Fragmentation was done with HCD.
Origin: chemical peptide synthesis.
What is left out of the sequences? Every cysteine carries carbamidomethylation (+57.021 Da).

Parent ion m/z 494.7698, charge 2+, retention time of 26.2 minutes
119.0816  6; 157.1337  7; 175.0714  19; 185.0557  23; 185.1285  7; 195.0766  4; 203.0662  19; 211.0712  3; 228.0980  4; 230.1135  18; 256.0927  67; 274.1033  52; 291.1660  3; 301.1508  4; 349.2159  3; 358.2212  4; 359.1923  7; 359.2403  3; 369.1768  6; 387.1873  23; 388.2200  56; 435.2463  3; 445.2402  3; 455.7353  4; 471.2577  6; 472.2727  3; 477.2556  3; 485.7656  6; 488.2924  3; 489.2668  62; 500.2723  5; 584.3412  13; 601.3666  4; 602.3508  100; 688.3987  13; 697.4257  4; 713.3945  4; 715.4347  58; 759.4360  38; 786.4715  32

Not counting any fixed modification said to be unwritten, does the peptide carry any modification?
No modifications to list.

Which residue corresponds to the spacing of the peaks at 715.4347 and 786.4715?
The residue mass of alanine (A) is 71.0371, which matches the gap of 71.0368.

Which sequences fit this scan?
DSALLTPGSK (confident)

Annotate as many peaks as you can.
- y6, 602.3508
- b3-H2O, 256.0927
- y5, 489.2668
- y7, 715.4347
- y4, 388.2200
- b3, 274.1033
- y8, 786.4715
- b4, 387.1873
- b2-H2O, 185.0557
- a2, 175.0714
- b2, 203.0662
- y6-H2O, 584.3412
- AL-CO internal, 157.1337
- AL internal, 185.1285
- a4, 359.1923
- b4-H2O, 369.1768
- y5-H2O, 471.2577
- p-H2O++, 485.7656
- b5, 500.2723
- y7++, 358.2212
- y7-H2O, 697.4257
- y3, 291.1660
- y7-H2O++, 349.2159
- a5, 472.2727